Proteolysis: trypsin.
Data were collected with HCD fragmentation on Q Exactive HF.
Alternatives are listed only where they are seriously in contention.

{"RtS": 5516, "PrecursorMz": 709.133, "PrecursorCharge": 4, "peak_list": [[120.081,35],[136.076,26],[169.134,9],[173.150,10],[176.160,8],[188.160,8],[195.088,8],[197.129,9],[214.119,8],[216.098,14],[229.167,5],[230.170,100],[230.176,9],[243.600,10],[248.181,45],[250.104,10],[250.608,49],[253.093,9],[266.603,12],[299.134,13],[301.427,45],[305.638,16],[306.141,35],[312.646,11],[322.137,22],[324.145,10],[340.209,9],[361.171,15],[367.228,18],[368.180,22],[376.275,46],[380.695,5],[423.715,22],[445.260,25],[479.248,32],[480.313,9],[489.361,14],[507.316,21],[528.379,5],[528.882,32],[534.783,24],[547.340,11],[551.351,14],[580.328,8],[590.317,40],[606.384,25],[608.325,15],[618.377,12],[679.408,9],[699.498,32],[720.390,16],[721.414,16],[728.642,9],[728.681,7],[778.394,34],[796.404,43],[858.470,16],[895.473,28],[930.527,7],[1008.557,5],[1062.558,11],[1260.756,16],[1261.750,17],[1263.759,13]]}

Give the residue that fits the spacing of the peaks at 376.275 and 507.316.
The two peaks differ by 131.041; this matches methionine (M), residue mass 131.040.

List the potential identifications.
* (tmt)-TNYTSVLTNVGAALHGFHDVMK(tmt) (confidence 0.99)

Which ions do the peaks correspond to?
tag ion = 230.17 | y_1 = 376.28 | b_5 = 796.40 | b_3-H2O = 590.32 | imm. F = 120.08 | b_5-H2O = 778.39 | b_6 = 895.47 | imm. Y = 136.08 | b_2 = 445.26 | y_3 = 606.38 | y_2 = 507.32 | y_4 = 721.41 | y_5 = 858.47 | b_3 = 608.33 | y_7 = 1062.56 | a_3 = 580.33 | b_7 = 1008.56